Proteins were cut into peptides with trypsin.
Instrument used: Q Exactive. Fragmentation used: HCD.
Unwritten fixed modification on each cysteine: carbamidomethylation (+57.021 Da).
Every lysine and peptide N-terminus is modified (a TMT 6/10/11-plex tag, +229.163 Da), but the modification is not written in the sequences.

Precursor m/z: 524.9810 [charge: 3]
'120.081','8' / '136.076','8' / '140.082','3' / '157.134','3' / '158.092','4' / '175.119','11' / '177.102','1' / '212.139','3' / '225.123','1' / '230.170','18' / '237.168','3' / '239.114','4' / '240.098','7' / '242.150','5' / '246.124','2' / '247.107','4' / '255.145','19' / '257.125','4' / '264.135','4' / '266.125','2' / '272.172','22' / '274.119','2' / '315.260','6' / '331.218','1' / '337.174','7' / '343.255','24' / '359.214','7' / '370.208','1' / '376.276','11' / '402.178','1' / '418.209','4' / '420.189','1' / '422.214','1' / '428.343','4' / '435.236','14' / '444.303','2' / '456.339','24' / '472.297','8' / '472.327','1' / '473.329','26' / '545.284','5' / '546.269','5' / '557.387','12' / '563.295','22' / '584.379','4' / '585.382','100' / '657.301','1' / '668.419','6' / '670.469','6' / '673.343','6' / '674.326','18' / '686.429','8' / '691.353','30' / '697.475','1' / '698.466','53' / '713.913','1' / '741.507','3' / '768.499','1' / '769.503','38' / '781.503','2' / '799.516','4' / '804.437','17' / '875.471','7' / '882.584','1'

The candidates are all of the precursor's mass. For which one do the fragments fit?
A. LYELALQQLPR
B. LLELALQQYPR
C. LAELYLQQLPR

Select B (LLELALQQYPR). b and y ions matched in the spectrum: 3 for A, 13 for B and 3 for C.

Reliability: secure
Assignments: imm(Y) at 136.076, y1-NH3 at 158.092, y1 at 175.119, whole tag at 230.170, int(LQ) at 242.150, y2-NH3 at 255.145, int(QQ) at 257.125, y2 at 272.172, a1 at 315.260, b1 at 343.255, int(LQQ) at 370.208, y3-NH3 at 418.209, int(QQY) at 420.189, a2 at 428.343, y3 at 435.236, b2 at 456.339, y4-H2O at 545.284, y4-NH3 at 546.269, a3 at 557.387, y4 at 563.295, b3 at 585.382, a4 at 670.469, y5-NH3 at 674.326, y5 at 691.353, b4 at 698.466, a5 at 741.507, b5 at 769.503, y6 at 804.437, y7 at 875.471, b6 at 882.584